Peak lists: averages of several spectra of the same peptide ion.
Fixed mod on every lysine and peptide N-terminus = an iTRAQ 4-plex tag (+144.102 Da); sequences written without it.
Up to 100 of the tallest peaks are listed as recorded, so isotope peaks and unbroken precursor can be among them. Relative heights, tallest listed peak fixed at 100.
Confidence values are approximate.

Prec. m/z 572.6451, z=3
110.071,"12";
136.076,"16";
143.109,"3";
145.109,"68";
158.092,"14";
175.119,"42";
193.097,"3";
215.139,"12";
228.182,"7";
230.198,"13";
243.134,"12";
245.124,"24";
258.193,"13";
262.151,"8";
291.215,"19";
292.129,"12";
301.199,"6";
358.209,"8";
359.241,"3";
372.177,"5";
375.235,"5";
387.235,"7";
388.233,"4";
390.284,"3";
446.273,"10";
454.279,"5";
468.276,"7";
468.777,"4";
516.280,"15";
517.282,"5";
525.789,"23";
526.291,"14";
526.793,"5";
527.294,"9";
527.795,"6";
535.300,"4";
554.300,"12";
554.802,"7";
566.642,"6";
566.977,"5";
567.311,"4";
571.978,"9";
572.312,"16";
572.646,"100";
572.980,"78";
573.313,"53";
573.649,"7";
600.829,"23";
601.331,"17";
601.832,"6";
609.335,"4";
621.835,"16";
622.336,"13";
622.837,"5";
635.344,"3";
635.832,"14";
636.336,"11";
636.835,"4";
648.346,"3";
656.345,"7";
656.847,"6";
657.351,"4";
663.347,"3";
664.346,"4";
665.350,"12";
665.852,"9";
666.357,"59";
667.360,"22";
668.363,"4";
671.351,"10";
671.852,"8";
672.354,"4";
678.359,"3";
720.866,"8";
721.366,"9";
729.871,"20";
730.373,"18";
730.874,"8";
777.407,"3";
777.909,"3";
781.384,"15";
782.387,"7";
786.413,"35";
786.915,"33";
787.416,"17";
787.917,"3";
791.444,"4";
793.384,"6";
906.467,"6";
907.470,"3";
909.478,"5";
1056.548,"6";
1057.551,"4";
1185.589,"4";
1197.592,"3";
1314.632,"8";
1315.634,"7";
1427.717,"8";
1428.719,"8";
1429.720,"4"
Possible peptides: {"IEEFKDGYALSR": "high, 99%"}
Mods: only the fixed ones
Molecular formula: C72[13C]6H122N18[15N]2O23
Share of listed intensity explained: 73%
Bond coverage: 11 of 11
Stretches of unproven order: none
Interpreted peaks: imm Y 136.076 | cleaved tag 145.109 | y1-NH3 158.092 | y1 175.119 | a1 230.198 | y2-NH3 245.124 | b1 258.193 | y2 262.151 | int GYA 292.129 | y3-NH3 358.209 | a2 359.241 | y3 375.235 | b2 387.235 | int KD 388.233 | y4 446.273 | b5++ 468.276 | b5++ iso1 468.777 | b3 516.280 | b3 iso1 517.282 | b6++ 525.789 | b6++ iso1 526.291 | b6++ iso2 526.793 | int FKD 535.300 | b7++ 554.300 | b7++ iso1 554.802 | precursor-H2O+++ 566.642 | precursor-H2O+++ iso1 566.977 | precursor-H2O+++ iso2 567.311 | precursor+++ 572.646 | precursor+++ iso1 572.980 | precursor+++ iso2 573.313 | precursor+++ iso3 573.649 | y9++ 600.829 | y9++ iso1 601.331 | y9++ iso2 601.832 | y5 609.335 | a4 635.344 | b8++ 635.832 | b8++ iso1 636.336 | b8++ iso2 636.835 | y6-H2O 648.346 | y10-H2O++ 656.345 | y10-H2O++ iso1 656.847 | y10-H2O++ iso2 657.351 | b4 663.347 | int EFKD 664.346 | y10++ 665.350 | y10++ iso1 665.852 | y6 666.357 | y6 iso1 667.360 | y6 iso2 668.363 | b9++ 671.351 | b9++ iso1 671.852 | b9++ iso2 672.354 | int EEFK 678.359 | y11-H2O++ 720.866 | y11-H2O++ iso1 721.366 | y11++ 729.871 | y11++ iso1 730.373 | y11++ iso2 730.874 | y7 781.384 | y7 iso1 782.387

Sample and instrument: The biological source of the sample is Plasmodium falciparum. Fragmentation | HCD.